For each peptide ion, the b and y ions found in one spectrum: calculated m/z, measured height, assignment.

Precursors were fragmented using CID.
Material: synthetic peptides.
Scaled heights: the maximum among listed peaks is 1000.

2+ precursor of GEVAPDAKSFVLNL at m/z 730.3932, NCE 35
    246.145|80 [y(2)]
    286.140|30 [b(3)]
    357.177|200 [b(4)]
    359.229|90 [y(3)]
    454.230|20 [b(5)]
    458.297|30 [y(4)]
    551.282|50 [b(11)^2]
    552.308|70 [y(10)^2]
    569.257|40 [b(6)]
    587.827|90 [y(11)^2]
    605.366|20 [y(5)]
    607.824|190 [b(12)^2]
    637.361|20 [y(12)^2]
    640.294|110 [b(7)]
    664.846|1000 [b(13)^2]
    692.398|30 [y(6)]
    701.882|110 [y(13)^2]
    768.389|50 [b(8)]
    820.493|50 [y(7)]
    855.421|30 [b(9)]
    891.530|70 [y(8)]
    1002.489|110 [b(10)]
    1006.557|20 [y(9)]
    1101.557|320 [b(11)]
    1103.609|580 [y(10)]
    1174.647|70 [y(11)]
    1214.642|410 [b(12)]

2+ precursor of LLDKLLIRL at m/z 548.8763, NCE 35
    227.175|140 [b(2)]
    288.203|120 [y(2)]
    314.231|10 [y(5)^2]
    342.202|110 [b(3)]
    378.279|140 [y(6)^2]
    401.287|230 [y(3)]
    435.792|410 [y(7)^2]
    470.297|190 [b(4)]
    483.329|550 [b(8)^2]
    492.334|1000 [y(8)^2]
    514.371|610 [y(4)]
    583.381|210 [b(5)]
    627.455|690 [y(5)]
    696.465|110 [b(6)]
    755.550|170 [y(6)]
    809.549|70 [b(7)]
    870.577|370 [y(7)]
    965.651|60 [b(8)]
    983.661|20 [y(8)]

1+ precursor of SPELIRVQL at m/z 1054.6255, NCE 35
    314.135|50 [b(3)]
    427.219|150 [b(4)]
    515.330|60 [y(4)]
    540.303|120 [b(5)]
    628.414|170 [y(5)]
    696.404|480 [b(6)]
    741.498|1000 [y(6)]
    795.472|180 [b(7)]
    870.541|290 [y(7)]
    923.531|400 [b(8)]
    967.594|70 [y(8)]

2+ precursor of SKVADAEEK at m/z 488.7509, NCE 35
    216.134|300 [b(2)]
    276.155|140 [y(2)]
    315.203|180 [b(3)]
    386.240|60 [b(4)]
    405.198|10 [y(3)]
    445.235|60 [y(8)^2]
    476.235|220 [y(4)]
    501.267|130 [b(5)]
    591.262|110 [y(5)]
    662.299|610 [y(6)]
    701.346|190 [b(7)]
    761.368|1000 [y(7)]
    830.389|50 [b(8)]

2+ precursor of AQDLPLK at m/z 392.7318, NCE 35
    147.113|40 [y(1)]
    200.103|300 [b(2)]
    260.197|10 [y(2)]
    315.130|80 [b(3)]
    357.250|300 [y(3)]
    428.214|60 [b(4)]
    470.334|90 [y(4)]
    525.267|20 [b(5)]
    585.361|1000 [y(5)]
    638.351|60 [b(6)]
    713.419|20 [y(6)]

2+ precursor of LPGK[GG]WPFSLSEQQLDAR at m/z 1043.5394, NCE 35
    361.183|20 [y(3)]
    474.267|20 [y(4)]
    510.303|110 [b(4)]
    602.326|40 [y(5)]
    678.851|20 [b(11)^2]
    696.383|380 [b(5)]
    730.384|90 [y(6)]
    788.891|80 [y(13)^2]
    793.436|20 [b(6)]
    859.427|50 [y(7)]
    863.452|10 [b(14)^2]
    909.960|20 [y(14)^2]
    920.965|10 [b(15)^2]
    938.471|80 [y(15)^2]
    940.504|70 [b(7)]
    946.459|180 [y(8)]
    986.997|200 [y(16)^2]
    1027.536|40 [b(8)]
    1059.543|70 [y(9)]
    1140.620|70 [b(9)]
    1146.575|160 [y(10)]
    1227.652|20 [b(10)]
    1293.643|40 [y(11)]
    1356.695|40 [b(11)]
    1390.696|1000 [y(12)]
    1484.753|20 [b(12)]
    1576.775|260 [y(13)]
    1612.812|20 [b(13)]
    1725.896|20 [b(14)]
    1840.923|80 [b(15)]
    1875.935|20 [y(15)]
    1911.960|10 [b(16)]

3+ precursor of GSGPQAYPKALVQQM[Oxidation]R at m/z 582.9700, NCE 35
    225.610|56 [y(3)^2]
    289.639|42 [y(4)^2]
    322.154|56 [y(2)]
    339.174|113 [y(5)^2]
    395.716|28 [y(6)^2]
    427.194|42 [b(5)]
    431.234|28 [y(7)^2]
    450.213|155 [y(3)]
    479.243|42 [b(10)^2]
    495.282|70 [y(8)^2]
    498.231|141 [b(6)]
    535.785|338 [b(11)^2]
    543.808|423 [y(9)^2]
    578.271|127 [y(4)]
    625.340|1000 [y(10)^2]
    649.349|70 [b(13)^2]
    661.294|986 [b(7)]
    677.340|310 [y(5)]
    713.378|42 [b(14)^2]
    724.888|183 [y(12)^2]
    758.347|28 [b(8)]
    773.414|296 [y(13)^2]
    786.896|28 [b(15)^2]
    790.424|42 [y(6)]
    801.925|225 [y(14)^2]
    861.461|28 [y(7)]
    957.479|14 [b(10)]
    1070.563|28 [b(11)]

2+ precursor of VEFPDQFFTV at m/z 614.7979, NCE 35
    219.134|270 [y(2)]
    229.118|230 [b(2)]
    366.202|180 [y(3)]
    376.187|650 [b(3)]
    473.239|100 [b(4)]
    513.271|770 [y(4)]
    588.266|100 [b(5)]
    641.329|40 [y(5)]
    716.325|950 [b(6)]
    756.356|60 [y(6)]
    853.409|1000 [y(7)]
    863.393|300 [b(7)]
    1000.477|60 [y(8)]
    1010.462|570 [b(8)]
    1111.510|190 [b(9)]

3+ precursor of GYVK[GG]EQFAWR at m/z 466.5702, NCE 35
    175.119|20 [y(1)]
    221.092|150 [b(2)]
    290.156|40 [y(4)^2]
    320.160|90 [b(3)]
    346.174|10 [b(5)^2]
    354.185|60 [y(5)^2]
    361.198|100 [y(2)]
    410.203|120 [b(6)^2]
    418.706|80 [y(6)^2]
    432.235|200 [y(3)]
    483.738|70 [b(7)^2]
    519.256|40 [b(8)^2]
    539.775|330 [y(7)^2]
    562.298|60 [b(4)]
    579.304|200 [y(4)]
    589.309|1000 [y(8)^2]
    691.341|30 [b(5)]
    707.362|10 [y(5)]
    819.400|30 [b(6)]

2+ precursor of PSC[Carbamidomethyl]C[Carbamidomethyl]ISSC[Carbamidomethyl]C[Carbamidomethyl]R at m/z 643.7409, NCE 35
    335.150|60 [y(2)]
    345.123|60 [b(3)]
    471.683|20 [y(7)^2]
    495.180|150 [y(3)]
    505.153|130 [b(4)]
    551.698|310 [y(8)^2]
    582.212|380 [y(4)]
    595.214|220 [y(9)^2]
    618.237|250 [b(5)]
    669.244|1000 [y(5)]
    705.269|80 [b(6)]
    782.328|370 [y(6)]
    792.302|40 [b(7)]
    942.359|390 [y(7)]
    952.332|10 [b(8)]
    1102.390|240 [y(8)]
    1112.363|20 [b(9)]
    1189.422|200 [y(9)]

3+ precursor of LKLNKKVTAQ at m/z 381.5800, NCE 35
    147.076|210 [y(1)]
    218.114|30 [y(2)]
    242.186|110 [b(2)]
    299.208|20 [b(5)^2]
    319.161|20 [y(3)]
    337.713|50 [y(6)^2]
    355.270|80 [b(3)]
    363.255|80 [b(6)^2]
    394.735|20 [y(7)^2]
    412.789|110 [b(7)^2]
    418.230|20 [y(4)]
    451.277|650 [y(8)^2]
    463.313|100 [b(8)^2]
    469.313|20 [b(4)]
    498.832|1000 [b(9)^2]
    515.324|210 [y(9)^2]
    546.325|30 [y(5)]
    597.408|20 [b(5)]